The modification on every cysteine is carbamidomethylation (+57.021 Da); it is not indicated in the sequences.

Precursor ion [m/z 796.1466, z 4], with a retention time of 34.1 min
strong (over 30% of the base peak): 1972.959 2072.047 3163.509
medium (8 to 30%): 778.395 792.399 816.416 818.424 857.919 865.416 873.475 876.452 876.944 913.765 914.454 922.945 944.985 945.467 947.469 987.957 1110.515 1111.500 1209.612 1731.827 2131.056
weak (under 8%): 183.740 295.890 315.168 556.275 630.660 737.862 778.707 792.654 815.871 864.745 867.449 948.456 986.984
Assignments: 315.168 [internal SQV] | 778.395 [b(7)] | 818.424 [y(7)] | 857.919 [b(16)-NH3++] | 864.745 [y(23)+++] | 867.449 [y(15)-H2O++] | 876.452 [y(15)++] | 913.765 [y(24)+++] | 914.454 [b(17)-NH3++] | 922.945 [b(17)++] | 944.985 [y(16)++] | 947.469 [y(8)] | 986.984 [b(18)++] | 1110.515 [y(9)] | 1209.612 [y(10)] | 1731.827 [b(16)] | 1972.959 [b(18)] | 2072.047 [b(19)] | 2131.056 [y(18)]
Sequences that fit:
* KSQVFSTASDNQHTVTIQVYEGERPMTK | 0.90
Chemical formula: C136H217N39O47S
Explained intensity: 55%
Backbone bonds with an ion: 12 of 27
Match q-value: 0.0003
Observed mass: 3180.557 Da
Residues whose order the peaks leave open: K1-V4, S6-T7, A8-D10, N11-Q12, T14-T16, G22-K28

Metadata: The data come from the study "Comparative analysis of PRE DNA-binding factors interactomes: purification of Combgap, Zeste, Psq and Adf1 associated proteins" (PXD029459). Sampled organism(s): Drosophila melanogaster. Sample details: strain: S2 cells; material: nuclear extract; extract: immunoprecipitation eluate. For digestion, trypsin was used. Data were collected on Orbitrap Fusion Lumos.